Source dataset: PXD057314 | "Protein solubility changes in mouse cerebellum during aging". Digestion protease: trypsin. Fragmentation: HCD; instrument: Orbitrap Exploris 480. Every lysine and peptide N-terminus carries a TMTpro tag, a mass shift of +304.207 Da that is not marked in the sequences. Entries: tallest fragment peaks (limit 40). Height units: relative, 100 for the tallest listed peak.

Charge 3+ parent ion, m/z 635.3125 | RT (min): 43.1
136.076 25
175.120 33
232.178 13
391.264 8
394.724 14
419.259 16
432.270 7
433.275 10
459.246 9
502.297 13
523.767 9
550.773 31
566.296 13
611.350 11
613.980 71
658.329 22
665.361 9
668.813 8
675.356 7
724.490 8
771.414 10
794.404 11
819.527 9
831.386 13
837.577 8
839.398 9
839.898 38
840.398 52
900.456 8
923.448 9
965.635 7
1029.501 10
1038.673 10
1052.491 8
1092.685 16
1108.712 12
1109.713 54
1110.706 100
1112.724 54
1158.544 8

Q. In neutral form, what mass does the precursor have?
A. 1902.916 Da, found by subtracting 1.00728 from the m/z and multiplying the difference by 3.

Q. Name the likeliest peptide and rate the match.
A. NM[+15.9949]YEEEINETRR (almost certain)

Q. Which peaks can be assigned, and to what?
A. 136.08 (imm Y) | 175.12 (y1+) | 391.26 (a1+) | 394.72 (y6++) | 419.26 (b1+) | 432.27 (y3+) | 459.25 (y7++) | 502.30 (b2-CH4SO+) | 523.77 (y8++) | 566.30 (b2+) | 613.98 (precursor-CH4SO+++) | 658.33 (y5-NH3+) | 665.36 (b3-CH4SO+) | 675.36 (y5+) | 771.41 (y6-NH3+) | 794.40 (b4-CH4SO+) | 840.40 (b4-H2O+) | 900.46 (y7-NH3+) | 923.45 (b5-CH4SO+) | 1029.50 (y8-NH3+) | 1052.49 (b6-CH4SO+) | 1158.54 (y9-NH3+)